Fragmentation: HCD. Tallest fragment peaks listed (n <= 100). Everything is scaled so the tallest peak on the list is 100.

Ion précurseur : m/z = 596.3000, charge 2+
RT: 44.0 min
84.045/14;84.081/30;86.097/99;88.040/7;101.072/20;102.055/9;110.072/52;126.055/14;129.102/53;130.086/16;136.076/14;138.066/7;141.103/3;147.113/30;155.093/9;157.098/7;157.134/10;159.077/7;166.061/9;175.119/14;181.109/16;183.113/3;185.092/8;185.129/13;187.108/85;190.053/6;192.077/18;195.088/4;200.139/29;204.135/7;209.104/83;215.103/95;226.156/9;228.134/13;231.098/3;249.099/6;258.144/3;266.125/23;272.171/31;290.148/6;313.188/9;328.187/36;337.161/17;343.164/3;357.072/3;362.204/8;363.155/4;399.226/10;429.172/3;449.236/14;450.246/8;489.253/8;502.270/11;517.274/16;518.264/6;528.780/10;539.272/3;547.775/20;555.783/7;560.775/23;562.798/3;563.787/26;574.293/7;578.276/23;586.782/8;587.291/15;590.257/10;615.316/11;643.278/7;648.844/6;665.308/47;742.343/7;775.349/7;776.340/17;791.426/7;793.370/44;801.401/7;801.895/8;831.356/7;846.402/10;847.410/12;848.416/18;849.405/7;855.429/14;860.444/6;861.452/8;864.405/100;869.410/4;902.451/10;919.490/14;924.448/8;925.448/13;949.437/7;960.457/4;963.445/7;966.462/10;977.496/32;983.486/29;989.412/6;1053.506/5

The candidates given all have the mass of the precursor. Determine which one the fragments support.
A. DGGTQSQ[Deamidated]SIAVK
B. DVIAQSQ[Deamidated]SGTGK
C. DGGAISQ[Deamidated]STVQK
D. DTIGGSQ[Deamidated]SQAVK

It is B, DVIAQSQ[Deamidated]SGTGK. b and y ions with a match: 2 for A, 13 for B, 1 for C and 1 for D.

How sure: 0.99
Peak labels: 84.05 [Q-NH3 immonium] | 84.08 [K-NH3 immonium] | 86.10 [L/I immonium] | 88.04 [a1] | 101.07 [Q immonium] | 129.10 [y1-H2O] | 130.09 [y1-NH3] | 147.11 [y1] | 157.13 [internal-IA-CO] | 159.08 [internal-GT] | 185.13 [internal-IA] | 187.11 [a2] | 204.14 [y2] | 215.10 [b2] | 313.19 [internal-IAQ] | 328.19 [b3] | 362.20 [y4] | 399.23 [b4] | 449.24 [y5] | 489.25 [y10(2+)] | 578.28 [y6] | 587.29 [p-H2O(2+)] | 665.31 [y7] | 775.35 [y8-H2O] | 776.34 [y8-NH3] | 793.37 [y8] | 846.40 [y9-H2O] | 864.41 [y9] | 869.41 [b9-H2O] | 960.46 [y10-NH3] | 977.50 [y10]